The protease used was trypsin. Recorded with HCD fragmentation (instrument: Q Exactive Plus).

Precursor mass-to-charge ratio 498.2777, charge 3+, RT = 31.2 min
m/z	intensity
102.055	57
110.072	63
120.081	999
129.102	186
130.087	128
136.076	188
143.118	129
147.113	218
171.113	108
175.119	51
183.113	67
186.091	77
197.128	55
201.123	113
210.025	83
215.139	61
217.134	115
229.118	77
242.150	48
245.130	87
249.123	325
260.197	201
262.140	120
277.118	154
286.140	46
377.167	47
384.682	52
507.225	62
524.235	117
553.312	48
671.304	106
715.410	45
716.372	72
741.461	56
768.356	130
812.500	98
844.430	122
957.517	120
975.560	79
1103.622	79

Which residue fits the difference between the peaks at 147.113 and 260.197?
They sit 113.084 apart, and that matches leucine or isoleucine (L/I) (residue mass 113.084).

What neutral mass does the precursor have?
The neutral mass is 1491.811 Da, from (m/z − 1.00728) × 3.

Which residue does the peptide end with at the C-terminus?
Lysine, written K.

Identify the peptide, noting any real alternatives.
FELGAYALRPDIK (firm, 99%)

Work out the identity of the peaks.
147.113  y_1
260.197  y_2
741.461  y_6
812.500  y_7
975.560  y_8
1103.622  y_10
277.118  b_2
129.102  y_1-18
130.087  y_1-17
249.123  a_2
143.118  int LG-28
171.113  int LG
242.150  int LGA
102.055  E immonium
120.081  F immonium
136.076  Y immonium
Probably co-isolated: IDPFFDDK, charge 2, m/z 498.74; its peaks: b_2 229.118, y_2 262.140, y_3 377.167, y_4 524.235, y_5 671.304, y_6 768.356